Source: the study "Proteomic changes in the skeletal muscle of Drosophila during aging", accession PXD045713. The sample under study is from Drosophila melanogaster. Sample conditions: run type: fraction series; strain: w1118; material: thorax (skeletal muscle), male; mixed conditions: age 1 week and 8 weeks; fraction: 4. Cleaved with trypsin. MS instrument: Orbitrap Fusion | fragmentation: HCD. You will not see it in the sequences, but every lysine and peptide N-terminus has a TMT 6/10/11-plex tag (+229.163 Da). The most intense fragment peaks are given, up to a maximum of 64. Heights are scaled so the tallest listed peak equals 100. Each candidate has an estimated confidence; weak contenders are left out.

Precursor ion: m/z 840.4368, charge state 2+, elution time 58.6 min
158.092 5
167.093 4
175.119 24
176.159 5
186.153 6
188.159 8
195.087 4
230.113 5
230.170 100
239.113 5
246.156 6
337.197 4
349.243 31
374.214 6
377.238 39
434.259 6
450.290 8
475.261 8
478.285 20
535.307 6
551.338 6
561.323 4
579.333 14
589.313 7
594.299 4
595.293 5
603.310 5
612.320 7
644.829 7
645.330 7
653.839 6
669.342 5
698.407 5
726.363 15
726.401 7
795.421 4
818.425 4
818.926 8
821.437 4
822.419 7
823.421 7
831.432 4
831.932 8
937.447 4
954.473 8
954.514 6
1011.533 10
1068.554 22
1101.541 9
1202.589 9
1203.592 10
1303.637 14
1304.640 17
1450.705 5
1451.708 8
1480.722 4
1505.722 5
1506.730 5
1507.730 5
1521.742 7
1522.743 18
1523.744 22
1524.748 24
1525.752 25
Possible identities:
  FTTFDLGGHTQAR | 99%
Theoretical neutral mass: 1678.8630 Da | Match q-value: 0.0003 | Source protein: small monomeric GTPase (Sar1, Q9VD29) | Location: 66-78 | Protein's organism: Drosophila melanogaster | Residues the ladder does not order: D5-L6
Assignments: {"158.092": "y1-NH3", "167.093": "internal GH-CO", "175.119": "y1", "195.087": "internal GH", "230.113": "internal TQ", "230.170": "tag ion", "239.113": "internal HT", "246.156": "y2", "349.243": "a1", "374.214": "y3", "377.238": "b1", "450.290": "a2", "475.261": "y4", "478.285": "b2", "551.338": "a3", "561.323": "b3-H2O", "579.333": "b3", "595.293": "y5-NH3", "603.310": "b9 2+", "612.320": "y5", "644.829": "b10-H2O 2+", "645.330": "b10-H2O 2+ isotope", "653.839": "b10 2+", "669.342": "y6", "698.407": "a4", "726.363": "y7", "726.401": "b4", "821.437": "y8-H2O", "822.419": "y8-NH3", "823.421": "b5-H2O", "831.432": "precursor-H2O 2+", "831.932": "precursor-H2O 2+ isotope", "937.447": "y9-NH3", "954.473": "y9", "954.514": "b6", "1011.533": "b7", "1068.554": "b8", "1101.541": "y10", "1202.589": "y11", "1203.592": "y11 isotope", "1303.637": "y12", "1304.640": "y12 isotope"}